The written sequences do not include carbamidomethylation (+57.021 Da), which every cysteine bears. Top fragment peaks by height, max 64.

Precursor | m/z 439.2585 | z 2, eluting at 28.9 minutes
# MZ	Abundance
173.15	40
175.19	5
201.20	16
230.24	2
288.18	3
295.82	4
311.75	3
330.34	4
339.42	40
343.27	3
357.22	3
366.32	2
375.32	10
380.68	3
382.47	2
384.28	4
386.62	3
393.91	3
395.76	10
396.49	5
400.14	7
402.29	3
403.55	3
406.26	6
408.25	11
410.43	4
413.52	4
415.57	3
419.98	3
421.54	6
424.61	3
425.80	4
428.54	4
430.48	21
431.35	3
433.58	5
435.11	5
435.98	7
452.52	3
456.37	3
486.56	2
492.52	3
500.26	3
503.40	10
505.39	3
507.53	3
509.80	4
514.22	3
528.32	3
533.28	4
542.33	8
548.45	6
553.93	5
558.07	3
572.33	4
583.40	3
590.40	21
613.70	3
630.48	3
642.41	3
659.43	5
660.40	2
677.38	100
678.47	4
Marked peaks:
175.19,y(1) +R
375.32,y(3) +TV
590.40,y(5) +SK
677.38,y(6) +S
339.42,y(6)²⁺
395.76,y(7)²⁺ +L
201.20,b(2) +SL
288.18,b(3) +S
659.43,y(6)-H2O
173.15,a(2)
503.40,y(4) or b(5)
430.48,precursor-H2O²⁺
678.47,y(6) iso1
Candidate: SLSSKTVR
Conf.: 99%
Runners-up: none
Mods: none
Monoisotopic mass: 876.5029 Da
Precursor error: -0.5 ppm
Backbone bonds with an ion: 5 of 7
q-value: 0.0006
Protein match: Microtubule-associated protein 1B (MAP1B, A0A6J0TBL4)
Position in protein: 549-556
Taxon: Pogona vitticeps
Neutral mass: 876.502 Da

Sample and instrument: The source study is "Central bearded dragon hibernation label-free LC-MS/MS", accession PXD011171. Organism(s): Pogona vitticeps. The enzyme used for digestion was trypsin. Instrument used: Orbitrap Fusion Lumos. Expect fragment mass errors of up to 0.5 m/z.